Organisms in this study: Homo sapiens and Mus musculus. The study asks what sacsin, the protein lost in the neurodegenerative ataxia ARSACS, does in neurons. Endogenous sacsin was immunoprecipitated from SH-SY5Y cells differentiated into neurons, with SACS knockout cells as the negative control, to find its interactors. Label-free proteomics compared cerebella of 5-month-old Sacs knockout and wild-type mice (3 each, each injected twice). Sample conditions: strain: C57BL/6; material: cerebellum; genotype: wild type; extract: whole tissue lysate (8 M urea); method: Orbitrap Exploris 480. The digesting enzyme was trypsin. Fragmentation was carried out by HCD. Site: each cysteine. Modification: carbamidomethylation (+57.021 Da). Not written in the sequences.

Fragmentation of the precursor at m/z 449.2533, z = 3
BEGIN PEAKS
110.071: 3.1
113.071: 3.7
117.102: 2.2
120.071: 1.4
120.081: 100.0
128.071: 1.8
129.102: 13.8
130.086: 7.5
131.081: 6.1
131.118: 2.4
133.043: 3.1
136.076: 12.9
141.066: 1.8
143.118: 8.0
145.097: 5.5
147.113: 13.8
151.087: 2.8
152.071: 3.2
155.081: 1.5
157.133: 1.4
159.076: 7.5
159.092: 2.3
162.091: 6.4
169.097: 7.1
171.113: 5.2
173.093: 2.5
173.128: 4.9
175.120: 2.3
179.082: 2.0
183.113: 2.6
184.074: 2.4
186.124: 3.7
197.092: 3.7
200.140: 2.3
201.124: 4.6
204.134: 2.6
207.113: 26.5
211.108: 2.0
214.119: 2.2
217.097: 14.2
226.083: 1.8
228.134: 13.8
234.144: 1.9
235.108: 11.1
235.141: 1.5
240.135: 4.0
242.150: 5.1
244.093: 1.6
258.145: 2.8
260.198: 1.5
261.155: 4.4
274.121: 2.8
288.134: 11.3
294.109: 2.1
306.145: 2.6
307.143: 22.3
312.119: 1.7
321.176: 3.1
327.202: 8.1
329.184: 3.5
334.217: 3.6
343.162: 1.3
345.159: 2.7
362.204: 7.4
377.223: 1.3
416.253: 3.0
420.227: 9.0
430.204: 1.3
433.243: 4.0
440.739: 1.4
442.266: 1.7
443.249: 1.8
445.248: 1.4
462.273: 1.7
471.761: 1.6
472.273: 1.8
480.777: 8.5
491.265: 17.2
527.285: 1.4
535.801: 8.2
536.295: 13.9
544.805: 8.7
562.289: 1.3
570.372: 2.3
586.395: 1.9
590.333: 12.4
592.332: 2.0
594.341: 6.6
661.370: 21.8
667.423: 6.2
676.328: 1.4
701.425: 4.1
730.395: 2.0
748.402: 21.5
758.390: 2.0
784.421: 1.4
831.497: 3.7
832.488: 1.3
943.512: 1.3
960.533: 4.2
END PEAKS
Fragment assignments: 147.113: y1 +K, 234.144: y2 +S, 321.176: y3 +S, 831.497: y8, 416.253: y8++, 480.777: y9++ +E, 544.805: y10++ +Q, 594.341: y11++ +V, 159.076: b2 +GT, 258.145: b3 +V, 129.102: y1-H2O, 130.086: y1-NH3, 943.512: y9-NH3, 535.801: y10-H2O++, 536.295: y10-NH3++, 141.066: b2-H2O, 240.135: b3-H2O, 131.081: a2, 443.249: parent-H2O+++
Plausible peptides: {"GTVQEAGRLLSSK": 0.99}
Modified residues: none
Formula: C56H100N18O20
Precursor error: +1.4 ppm
Order not fixed by the main ion series: G1-T2, A6-L10
Likely interfering peptide: FSAVALCK [z=2] - 235.108: b2, 306.145: b3, 307.143: y2, 420.227: y3, 491.265: y4, 590.333: y5, 661.370: y6, 748.402: y7